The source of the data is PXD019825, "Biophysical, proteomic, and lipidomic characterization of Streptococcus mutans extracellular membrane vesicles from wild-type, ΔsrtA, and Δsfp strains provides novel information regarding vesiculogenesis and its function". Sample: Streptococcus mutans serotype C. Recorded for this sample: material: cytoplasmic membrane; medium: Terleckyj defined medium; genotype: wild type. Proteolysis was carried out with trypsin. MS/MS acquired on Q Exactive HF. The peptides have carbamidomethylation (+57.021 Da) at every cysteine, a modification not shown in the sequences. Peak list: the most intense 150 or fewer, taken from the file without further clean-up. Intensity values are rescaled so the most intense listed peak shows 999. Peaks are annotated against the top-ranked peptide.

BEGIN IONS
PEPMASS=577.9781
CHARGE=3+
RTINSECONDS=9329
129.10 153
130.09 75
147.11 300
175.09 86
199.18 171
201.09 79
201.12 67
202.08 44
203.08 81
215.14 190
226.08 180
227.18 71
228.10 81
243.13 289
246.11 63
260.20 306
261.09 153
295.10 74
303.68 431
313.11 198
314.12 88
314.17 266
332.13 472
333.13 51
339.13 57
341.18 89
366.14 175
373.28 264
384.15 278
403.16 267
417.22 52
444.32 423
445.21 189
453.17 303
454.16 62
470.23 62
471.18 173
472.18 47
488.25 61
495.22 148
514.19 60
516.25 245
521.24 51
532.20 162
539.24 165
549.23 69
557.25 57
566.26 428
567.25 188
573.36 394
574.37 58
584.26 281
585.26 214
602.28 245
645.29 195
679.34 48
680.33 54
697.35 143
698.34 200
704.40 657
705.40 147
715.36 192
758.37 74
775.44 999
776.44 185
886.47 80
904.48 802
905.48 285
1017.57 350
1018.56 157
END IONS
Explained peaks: 775.44 [y7], 904.48 [y8], 704.40 [y6], 332.13 [internal EAM], 444.32 [y4], 573.36 [y5], 1017.57 [y9], 260.20 [y2], 147.11 [y1], 243.13 [internal IE], 384.15 [b4-H2O], 403.16 [internal AMEA], 314.17 [internal IEA], 373.28 [y3], 602.28 [b6], 698.34 [b7-NH3], 313.11 [b3-H2O], 715.36 [b7], 215.14 [internal IE-CO], 445.21 [internal IEAM], 776.44 [y7 isotope], 226.08 [b2-H2O], 471.18 [b5-H2O], 199.18 [internal LI-CO], 261.09 [internal ME], 129.10 [y1-H2O], 705.40 [y6 isotope], 697.35 [b7-H2O], 314.12 [internal EAM-H2O], 175.09 [internal AM-CO], 203.08 [internal AM], 228.10 [internal SAS-H2O], 886.47 [y8-H2O], 201.09 [internal EA], 130.09 [y1-NH3], 227.18 [internal LI], 201.12 [internal SL], 246.11 [internal SAS], 574.37 [y5 isotope], 333.13 [internal EAM isotope], 202.08 [internal NS]
Likeliest peptide: ENSASLIIEAMEALIK
Conf.: 99%
PTMs: none
Elemental formula: C75H130N18O26S
Precursor error: +0.0 ppm
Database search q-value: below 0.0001
Organism: Streptococcus mutans